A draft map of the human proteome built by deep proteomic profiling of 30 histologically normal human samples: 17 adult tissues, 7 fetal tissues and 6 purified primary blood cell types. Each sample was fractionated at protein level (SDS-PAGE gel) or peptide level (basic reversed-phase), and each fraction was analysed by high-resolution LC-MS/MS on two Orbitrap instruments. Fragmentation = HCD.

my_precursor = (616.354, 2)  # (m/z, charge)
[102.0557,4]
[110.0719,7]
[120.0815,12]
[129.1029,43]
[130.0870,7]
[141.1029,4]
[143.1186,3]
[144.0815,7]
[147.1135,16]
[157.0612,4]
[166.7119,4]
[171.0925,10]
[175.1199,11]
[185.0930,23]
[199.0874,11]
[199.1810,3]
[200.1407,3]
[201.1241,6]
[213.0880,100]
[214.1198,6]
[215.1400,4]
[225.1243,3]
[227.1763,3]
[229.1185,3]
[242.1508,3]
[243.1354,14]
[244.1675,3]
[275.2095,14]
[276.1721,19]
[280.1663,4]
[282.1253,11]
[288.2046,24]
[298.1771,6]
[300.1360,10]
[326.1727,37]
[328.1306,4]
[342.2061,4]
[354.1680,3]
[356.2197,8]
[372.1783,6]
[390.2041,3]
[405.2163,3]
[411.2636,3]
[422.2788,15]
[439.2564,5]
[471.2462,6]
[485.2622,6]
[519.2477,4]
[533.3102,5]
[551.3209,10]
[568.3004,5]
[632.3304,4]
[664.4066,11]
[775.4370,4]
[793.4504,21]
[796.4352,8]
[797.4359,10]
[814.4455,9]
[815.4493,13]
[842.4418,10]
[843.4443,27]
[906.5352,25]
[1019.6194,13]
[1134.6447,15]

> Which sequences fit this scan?
PDILEIEFKK 0.99

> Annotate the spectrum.
- 147.1135: y1
- 275.2095: y2
- 422.2788: y3
- 551.3209: y4
- 664.4066: y5
- 793.4504: y6
- 906.5352: y7
- 1019.6194: y8
- 1134.6447: y9
- 213.0880: b2
- 326.1727: b3
- 439.2564: b4
- 568.3004: b5
- 129.1029: y1-18
- 130.0870: y1-17
- 533.3102: y4-18
- 775.4370: y6-18
- 185.0930: a2
- 298.1771: a3
- 411.2636: a4
- 199.1810: int IL-28
- 201.1241: int DI-28
- 215.1400: int LE-28
- 225.1243: int LE-18
- 227.1763: int IL
- 229.1185: int DI
- 243.1354: int LE
- 276.1721: int FK
- 342.2061: int DIL
- 354.1680: int EIE-18
- 356.2197: int ILE
- 372.1783: int EIE
- 390.2041: int IEF
- 405.2163: int EFK
- 471.2462: int DILE
- 485.2622: int LEIE
- 519.2477: int EIEF
- 102.0557: immonium E
- 120.0815: immonium F

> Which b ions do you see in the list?
b2, b3, b4 and b5.